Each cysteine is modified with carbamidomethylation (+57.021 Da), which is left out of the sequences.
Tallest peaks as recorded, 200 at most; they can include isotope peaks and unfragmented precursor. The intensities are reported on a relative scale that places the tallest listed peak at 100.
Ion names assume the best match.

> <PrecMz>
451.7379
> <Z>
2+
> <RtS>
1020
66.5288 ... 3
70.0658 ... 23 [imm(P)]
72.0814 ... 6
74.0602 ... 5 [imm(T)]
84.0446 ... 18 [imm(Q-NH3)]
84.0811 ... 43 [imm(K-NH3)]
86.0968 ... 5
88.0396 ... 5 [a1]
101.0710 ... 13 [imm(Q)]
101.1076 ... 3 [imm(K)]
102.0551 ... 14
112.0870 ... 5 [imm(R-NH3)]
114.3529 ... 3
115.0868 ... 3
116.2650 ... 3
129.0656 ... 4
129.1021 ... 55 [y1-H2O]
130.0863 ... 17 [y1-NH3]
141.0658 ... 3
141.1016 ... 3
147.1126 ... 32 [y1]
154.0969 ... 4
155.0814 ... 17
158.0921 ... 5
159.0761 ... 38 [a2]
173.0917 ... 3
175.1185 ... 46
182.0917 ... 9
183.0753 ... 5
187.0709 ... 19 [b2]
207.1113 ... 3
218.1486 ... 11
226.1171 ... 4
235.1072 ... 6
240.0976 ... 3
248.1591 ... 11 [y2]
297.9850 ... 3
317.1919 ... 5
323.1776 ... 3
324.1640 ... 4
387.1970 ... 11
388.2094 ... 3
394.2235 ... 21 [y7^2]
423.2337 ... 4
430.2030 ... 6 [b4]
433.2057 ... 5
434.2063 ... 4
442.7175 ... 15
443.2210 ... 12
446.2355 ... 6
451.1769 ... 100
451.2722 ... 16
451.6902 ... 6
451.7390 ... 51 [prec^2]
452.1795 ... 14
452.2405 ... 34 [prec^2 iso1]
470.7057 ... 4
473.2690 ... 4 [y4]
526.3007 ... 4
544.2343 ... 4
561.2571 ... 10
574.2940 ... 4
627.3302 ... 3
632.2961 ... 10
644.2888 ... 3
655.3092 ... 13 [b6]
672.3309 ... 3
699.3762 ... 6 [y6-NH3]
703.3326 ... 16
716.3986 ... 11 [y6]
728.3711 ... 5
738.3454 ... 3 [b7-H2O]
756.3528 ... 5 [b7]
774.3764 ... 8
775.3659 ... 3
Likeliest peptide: DASRPQTK
Match confidence: 95%
Other candidates: none
PTMs: none
Formula: C36H63N13O14
Calculated mass: 901.4617 Da
Explained intensity: 49%
Bond coverage: 5 of 7
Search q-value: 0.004
Order taken from the database: S3-R4, P5-Q6

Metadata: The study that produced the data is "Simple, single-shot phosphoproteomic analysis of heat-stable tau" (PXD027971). The study's record names Macaca mulatta and Rattus norvegicus. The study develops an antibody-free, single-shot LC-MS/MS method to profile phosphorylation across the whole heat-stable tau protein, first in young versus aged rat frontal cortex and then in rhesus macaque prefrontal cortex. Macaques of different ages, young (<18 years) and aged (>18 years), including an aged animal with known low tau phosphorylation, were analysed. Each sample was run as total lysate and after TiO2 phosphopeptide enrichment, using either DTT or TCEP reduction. Sample conditions: material: dorsolateral prefrontal cortex; time: 15.5 years of age; age group: young; extract: heat-stable fraction, total lysate (unenriched). The peptides result from digestion with trypsin. Mass spectrometer: Q Exactive.